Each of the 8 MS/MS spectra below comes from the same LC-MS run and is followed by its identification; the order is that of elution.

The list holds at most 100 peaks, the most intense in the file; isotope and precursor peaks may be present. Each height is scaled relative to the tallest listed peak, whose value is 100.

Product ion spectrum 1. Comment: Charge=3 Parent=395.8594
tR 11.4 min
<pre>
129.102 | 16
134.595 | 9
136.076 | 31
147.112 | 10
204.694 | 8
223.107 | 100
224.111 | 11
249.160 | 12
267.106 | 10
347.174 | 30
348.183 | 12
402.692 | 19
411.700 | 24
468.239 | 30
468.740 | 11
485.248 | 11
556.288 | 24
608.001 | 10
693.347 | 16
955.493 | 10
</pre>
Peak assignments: 147.112 (y1); 348.183 (y3); 485.248 (y4); 556.288 (y5); 693.347 (y6); 347.174 (y6++); 411.700 (y7++); 468.239 (y8++); 129.102 (y1-H2O); 402.692 (y7-H2O++); 223.107 (a2); 136.076 (imm(Y)); 224.111 (a2 isotope); 468.740 (y8++ isotope)
Call: SYIEHAHNSK
Probability correct: 99%

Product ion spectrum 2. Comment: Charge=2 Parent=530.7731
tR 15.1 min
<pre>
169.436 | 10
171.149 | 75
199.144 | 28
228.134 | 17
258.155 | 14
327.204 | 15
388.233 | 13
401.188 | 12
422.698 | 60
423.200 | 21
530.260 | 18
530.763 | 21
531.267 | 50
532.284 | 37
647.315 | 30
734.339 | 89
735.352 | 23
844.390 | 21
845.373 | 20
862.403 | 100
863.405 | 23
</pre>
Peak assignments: 388.233 (y4); 647.315 (y7); 734.339 (y8); 862.403 (y9); 199.144 (b2); 327.204 (b3); 844.390 (y9-H2O); 845.373 (y9-NH3); 422.698 (y9-H2O++); 171.149 (a2); 228.134 (internal VQ); 423.200 (y9-H2O++ isotope); 863.405 (y9 isotope)
Call: VVQSDGSAAAR
Probability correct: 90%

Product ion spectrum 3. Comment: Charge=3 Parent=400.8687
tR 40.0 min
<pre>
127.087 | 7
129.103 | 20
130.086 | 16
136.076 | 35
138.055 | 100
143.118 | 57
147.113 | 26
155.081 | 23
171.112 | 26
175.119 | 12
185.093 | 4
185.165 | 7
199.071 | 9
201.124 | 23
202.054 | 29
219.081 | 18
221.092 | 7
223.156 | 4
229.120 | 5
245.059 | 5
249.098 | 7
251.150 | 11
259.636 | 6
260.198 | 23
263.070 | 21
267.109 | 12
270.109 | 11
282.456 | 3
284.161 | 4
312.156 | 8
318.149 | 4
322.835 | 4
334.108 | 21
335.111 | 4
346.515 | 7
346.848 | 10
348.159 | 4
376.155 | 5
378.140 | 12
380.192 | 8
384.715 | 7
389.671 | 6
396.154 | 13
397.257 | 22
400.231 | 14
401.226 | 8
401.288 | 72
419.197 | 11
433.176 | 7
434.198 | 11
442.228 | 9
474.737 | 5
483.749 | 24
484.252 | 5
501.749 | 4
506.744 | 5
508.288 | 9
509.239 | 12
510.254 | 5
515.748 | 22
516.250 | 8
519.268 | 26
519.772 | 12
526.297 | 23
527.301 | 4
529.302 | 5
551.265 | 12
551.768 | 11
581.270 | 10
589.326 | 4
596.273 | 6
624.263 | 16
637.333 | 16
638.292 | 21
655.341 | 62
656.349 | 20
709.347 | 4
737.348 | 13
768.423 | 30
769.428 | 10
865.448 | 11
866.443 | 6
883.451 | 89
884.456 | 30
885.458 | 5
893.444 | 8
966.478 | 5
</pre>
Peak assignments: 147.113 (y1); 260.198 (y2); 397.257 (y3); 526.297 (y4); 655.341 (y5); 768.423 (y6); 384.715 (y6++); 883.451 (y7); 442.228 (y7++); 515.748 (y8++); 551.265 (y9++); 171.112 (b2); 318.149 (b3); 433.176 (b4); 129.103 (y1-H2O); 130.086 (y1-NH3); 508.288 (y4-H2O); 637.333 (y5-H2O); 865.448 (y7-H2O); 483.749 (y8-CH4SO++); 506.744 (y8-H2O++); 519.268 (y9-CH4SO++); 143.118 (a2); 201.124 (internal DI-CO); 219.081 (internal AM[+15.9949]); 223.156 (internal HL-CO); 229.120 (internal DI); 249.098 (internal EH-H2O); 251.150 (internal HL); 263.070 (internal M[+15.9949]D); 267.109 (internal EH); 334.108 (internal AM[+15.9949]D); 376.155 (internal M[+15.9949]DI); 378.140 (internal EEH-H2O); 380.192 (internal EHL); 396.154 (internal EEH); 335.111 (internal AM[+15.9949]D isotope); 484.252 (y8-CH4SO++ isotope); 516.250 (y8++ isotope); 519.772 (y9-CH4SO++ isotope); 527.301 (y4 isotope); 551.768 (y9++ isotope); 656.349 (y5 isotope); 769.428 (y6 isotope); 884.456 (y7 isotope); 885.458 (y7 2nd isotope)
Call: VAM[+15.9949]DIEEHLK
Probability correct: 99%

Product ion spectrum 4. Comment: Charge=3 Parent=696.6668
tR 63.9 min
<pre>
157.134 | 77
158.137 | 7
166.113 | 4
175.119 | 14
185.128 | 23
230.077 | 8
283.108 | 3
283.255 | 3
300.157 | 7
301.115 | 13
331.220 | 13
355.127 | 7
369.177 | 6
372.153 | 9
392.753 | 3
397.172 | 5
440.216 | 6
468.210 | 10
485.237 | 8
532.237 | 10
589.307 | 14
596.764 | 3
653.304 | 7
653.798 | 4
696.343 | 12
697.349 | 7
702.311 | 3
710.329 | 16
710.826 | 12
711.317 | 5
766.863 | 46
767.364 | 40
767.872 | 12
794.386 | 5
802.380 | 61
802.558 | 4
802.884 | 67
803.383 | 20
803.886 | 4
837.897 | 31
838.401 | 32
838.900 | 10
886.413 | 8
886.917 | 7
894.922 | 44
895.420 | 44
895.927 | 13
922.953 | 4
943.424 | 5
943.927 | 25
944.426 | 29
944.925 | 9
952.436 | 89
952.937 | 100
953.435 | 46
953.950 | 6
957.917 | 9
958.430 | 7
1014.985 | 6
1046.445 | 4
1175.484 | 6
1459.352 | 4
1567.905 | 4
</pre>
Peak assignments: 175.119 (y1); 331.220 (y2); 166.113 (y2++); 589.307 (y4); 532.237 (y8++); 596.764 (y9++); 653.304 (y10++); 710.329 (y11++); 766.863 (y12++); 802.380 (y13++); 837.897 (y14++); 894.922 (y15++); 952.436 (y16++); 185.128 (b2); 300.157 (b3); 485.237 (b5); 1046.445 (y8-NH3); 1175.484 (y9-NH3); 886.413 (y15-NH3++); 943.424 (y16-H2O++); 943.927 (y16-NH3++); 397.172 (b4-NH3); 468.210 (b5-NH3); 157.134 (a2); 230.077 (internal DN); 301.115 (internal DNA); 372.153 (internal DNAA); 158.137 (a2 isotope); 710.826 (y11++ isotope); 767.364 (y12++ isotope); 767.872 (y12++ 2nd isotope); 802.884 (y13++ isotope); 803.383 (y13++ 2nd isotope); 803.886 (y13++ 3rd isotope); 838.401 (y14++ isotope); 838.900 (y14++ 2nd isotope); 886.917 (y15-NH3++ isotope); 895.420 (y15++ isotope); 895.927 (y15++ 2nd isotope); 944.426 (y16-NH3++ isotope); 944.925 (y16-NH3++ 2nd isotope); 952.937 (y16++ isotope); 953.435 (y16++ 2nd isotope)
Call: ALDNAALNIETEEDEERR
Probability correct: 99%

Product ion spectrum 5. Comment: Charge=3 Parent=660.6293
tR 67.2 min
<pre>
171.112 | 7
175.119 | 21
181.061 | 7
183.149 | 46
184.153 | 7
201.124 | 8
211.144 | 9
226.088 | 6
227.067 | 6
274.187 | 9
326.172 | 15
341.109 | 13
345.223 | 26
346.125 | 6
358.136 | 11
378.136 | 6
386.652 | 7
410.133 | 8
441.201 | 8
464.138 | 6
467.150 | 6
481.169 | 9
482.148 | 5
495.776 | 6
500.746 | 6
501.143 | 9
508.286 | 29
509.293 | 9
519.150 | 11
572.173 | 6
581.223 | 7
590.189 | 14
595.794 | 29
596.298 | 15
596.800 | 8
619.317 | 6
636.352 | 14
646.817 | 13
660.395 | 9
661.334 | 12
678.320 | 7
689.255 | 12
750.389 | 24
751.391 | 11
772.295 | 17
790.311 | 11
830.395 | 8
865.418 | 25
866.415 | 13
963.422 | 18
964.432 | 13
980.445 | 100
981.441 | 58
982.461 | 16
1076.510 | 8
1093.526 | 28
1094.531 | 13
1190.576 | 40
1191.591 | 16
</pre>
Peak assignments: 175.119 (y1); 274.187 (y2); 345.223 (y3); 508.286 (y4); 636.352 (y5); 750.389 (y6); 865.418 (y7); 980.445 (y8); 1093.526 (y9); 1190.576 (y10); 595.794 (y10++); 519.150 (b4); 590.189 (b5); 689.255 (b6); 790.311 (b7); 619.317 (y5-NH3); 963.422 (y8-NH3); 1076.510 (y9-NH3); 227.067 (b2-H2O); 341.109 (b3-H2O); 501.143 (b4-H2O); 572.173 (b5-H2O); 772.295 (b7-H2O); 171.112 (internal AV); 183.149 (internal PI-CO); 201.124 (internal VT); 211.144 (internal PI); 326.172 (internal PID); 358.136 (internal DNQ); 441.201 (internal PIDD); 184.153 (internal PI-CO isotope); 509.293 (y4 isotope); 596.298 (y10++ isotope); 596.800 (y10++ 2nd isotope); 751.391 (y6 isotope); 866.415 (y7 isotope); 964.432 (y8-NH3 isotope); 981.441 (y8 isotope); 1094.531 (y9 isotope)
Call: EDNC[+57.0215]AVTPIDDNQYAVR
Probability correct: 99%

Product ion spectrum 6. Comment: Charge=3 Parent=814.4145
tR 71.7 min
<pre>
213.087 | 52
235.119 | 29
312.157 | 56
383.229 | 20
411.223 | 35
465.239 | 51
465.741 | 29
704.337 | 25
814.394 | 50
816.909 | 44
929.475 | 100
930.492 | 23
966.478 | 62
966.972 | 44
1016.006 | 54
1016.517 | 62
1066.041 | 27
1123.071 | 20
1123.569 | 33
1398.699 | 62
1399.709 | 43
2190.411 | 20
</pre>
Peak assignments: 929.475 (y9); 465.239 (y9++); 1398.699 (y14); 816.909 (y16++); 966.478 (y19++); 1016.006 (y20++); 1123.071 (y22++); 312.157 (b3); 411.223 (b4); 383.229 (a4); 213.087 (internal PD); 235.119 (internal PH); 465.741 (y9++ isotope); 966.972 (y19++ isotope); 1016.517 (y20++ isotope); 1123.569 (y22++ isotope); 1399.709 (y14 isotope)
Call: VPDVVAVEPHPDSGLPPTGEVSSR
Probability correct: 90%

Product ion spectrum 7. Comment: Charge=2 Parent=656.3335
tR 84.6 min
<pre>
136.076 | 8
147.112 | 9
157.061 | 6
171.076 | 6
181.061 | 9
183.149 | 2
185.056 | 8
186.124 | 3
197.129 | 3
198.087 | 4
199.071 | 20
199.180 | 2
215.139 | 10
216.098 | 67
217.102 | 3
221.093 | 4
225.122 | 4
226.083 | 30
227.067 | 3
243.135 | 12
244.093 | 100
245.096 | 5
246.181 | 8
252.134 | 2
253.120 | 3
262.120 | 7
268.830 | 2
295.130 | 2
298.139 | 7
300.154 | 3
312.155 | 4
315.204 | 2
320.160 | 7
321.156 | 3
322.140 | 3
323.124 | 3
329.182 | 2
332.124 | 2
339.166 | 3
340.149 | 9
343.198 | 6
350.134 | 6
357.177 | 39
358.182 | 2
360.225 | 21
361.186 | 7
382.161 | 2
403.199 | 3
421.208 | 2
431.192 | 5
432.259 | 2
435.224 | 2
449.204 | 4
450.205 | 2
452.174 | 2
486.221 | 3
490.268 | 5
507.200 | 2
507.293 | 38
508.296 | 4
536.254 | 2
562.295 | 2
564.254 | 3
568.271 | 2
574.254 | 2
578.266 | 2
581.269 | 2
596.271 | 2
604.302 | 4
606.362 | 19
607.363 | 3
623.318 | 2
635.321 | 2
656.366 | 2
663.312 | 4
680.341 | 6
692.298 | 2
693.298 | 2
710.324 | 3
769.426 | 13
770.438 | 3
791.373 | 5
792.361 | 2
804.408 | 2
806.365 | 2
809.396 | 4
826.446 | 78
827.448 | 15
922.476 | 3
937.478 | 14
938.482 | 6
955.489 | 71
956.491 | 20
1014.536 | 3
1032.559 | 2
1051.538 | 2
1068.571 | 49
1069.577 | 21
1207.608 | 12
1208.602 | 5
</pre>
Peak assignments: 147.112 (y1); 246.181 (y2); 360.225 (y3); 507.293 (y4); 606.362 (y5); 769.426 (y6); 826.446 (y7); 955.489 (y8); 1068.571 (y9); 244.093 (b2); 357.177 (b3); 486.221 (b4); 343.198 (y3-NH3); 490.268 (y4-NH3); 937.478 (y8-H2O); 1051.538 (y9-NH3); 226.083 (b2-H2O); 227.067 (b2-NH3); 339.166 (b3-H2O); 340.149 (b3-NH3); 216.098 (a2); 329.182 (a3); 215.139 (internal EL-CO); 221.093 (internal GY); 225.122 (internal EL-H2O); 243.135 (internal EL); 262.120 (internal FN); 300.154 (internal LEG); 320.160 (internal GYV); 332.124 (internal EGY-H2O); 350.134 (internal EGY); 361.186 (internal VFN); 449.204 (internal EGYV); 136.076 (imm(Y)); 217.102 (a2 isotope); 245.096 (b2 isotope); 358.182 (b3 isotope); 450.205 (internal EGYV isotope); 508.296 (y4 isotope); 607.363 (y5 isotope); 827.448 (y7 isotope); 938.482 (y8-H2O isotope); 956.491 (y8 isotope); 1069.577 (y9 isotope)
Call: NELEGYVFNVK
Probability correct: 99%

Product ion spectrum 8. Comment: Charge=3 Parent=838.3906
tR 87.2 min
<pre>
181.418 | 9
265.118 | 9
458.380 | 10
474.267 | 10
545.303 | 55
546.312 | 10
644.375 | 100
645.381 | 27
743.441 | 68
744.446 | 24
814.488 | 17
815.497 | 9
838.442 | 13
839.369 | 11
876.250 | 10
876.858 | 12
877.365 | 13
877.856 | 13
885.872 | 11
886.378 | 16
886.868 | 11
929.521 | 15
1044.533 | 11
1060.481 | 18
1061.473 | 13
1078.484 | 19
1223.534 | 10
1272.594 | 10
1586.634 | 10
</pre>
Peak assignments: 474.267 (y4); 545.303 (y5); 644.375 (y6); 743.441 (y7); 814.488 (y8); 1272.594 (y12); 1078.484 (b9); 885.872 (b15++); 1060.481 (b9-H2O); 1223.534 (b10-H2O); 876.858 (b15-H2O++); 265.118 (a2); 645.381 (y6 isotope); 744.446 (y7 isotope); 815.497 (y8 isotope); 877.365 (b15-H2O++ isotope); 886.378 (b15++ isotope)
Call: EYGLYHSDLYNDDNAVVAEAVR
Probability correct: 90%

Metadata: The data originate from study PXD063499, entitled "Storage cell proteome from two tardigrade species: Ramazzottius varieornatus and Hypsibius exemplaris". Species listed for the study: Ramazzottius varieornatus and Hypsibius exemplaris. The sample: material: storage cells; treatment: starved 48 h. Peptides were produced with trypsin as the protease. The spectra come from Orbitrap Exploris 480, and fragmentation was by HCD.